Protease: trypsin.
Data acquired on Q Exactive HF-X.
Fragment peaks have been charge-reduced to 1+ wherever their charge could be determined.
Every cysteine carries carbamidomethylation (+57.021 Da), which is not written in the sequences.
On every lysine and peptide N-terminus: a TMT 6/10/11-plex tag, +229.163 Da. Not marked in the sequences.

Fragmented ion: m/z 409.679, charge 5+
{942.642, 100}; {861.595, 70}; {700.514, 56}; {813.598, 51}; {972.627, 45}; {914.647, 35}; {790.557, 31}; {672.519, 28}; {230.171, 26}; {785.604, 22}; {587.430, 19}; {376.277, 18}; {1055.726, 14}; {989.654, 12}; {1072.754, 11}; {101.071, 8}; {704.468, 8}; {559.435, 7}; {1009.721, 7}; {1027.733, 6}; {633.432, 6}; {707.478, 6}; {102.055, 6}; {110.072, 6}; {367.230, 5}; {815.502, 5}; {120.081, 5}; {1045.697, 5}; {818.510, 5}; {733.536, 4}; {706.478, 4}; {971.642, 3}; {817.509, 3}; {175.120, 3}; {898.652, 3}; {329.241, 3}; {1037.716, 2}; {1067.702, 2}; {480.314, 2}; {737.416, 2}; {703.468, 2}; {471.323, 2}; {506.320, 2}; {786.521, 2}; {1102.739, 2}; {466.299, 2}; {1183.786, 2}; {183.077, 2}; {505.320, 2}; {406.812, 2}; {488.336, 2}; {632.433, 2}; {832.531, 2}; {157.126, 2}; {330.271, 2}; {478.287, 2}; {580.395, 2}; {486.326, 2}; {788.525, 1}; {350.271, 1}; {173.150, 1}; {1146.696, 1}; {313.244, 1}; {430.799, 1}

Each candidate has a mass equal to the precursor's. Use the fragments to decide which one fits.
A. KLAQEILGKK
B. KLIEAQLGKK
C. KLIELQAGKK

KLIELQAGKK, labeled C.

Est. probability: 99%
Assigned peaks: 942.642 b4, 861.595 y4, 700.514 b2, 813.598 b3, 972.627 y5-NH3, 914.647 a4, 790.557 y3, 672.519 a2, 230.171 intact tag, 785.604 a3, 587.430 b1, 376.277 y1, 1055.726 b5, 989.654 y5, 101.071 imm Q, 559.435 a1, 1027.733 a5, 102.055 imm E, 733.536 y2, 1037.716 b5-H2O, 1102.739 y6, 1183.786 b6, 486.326 int AGK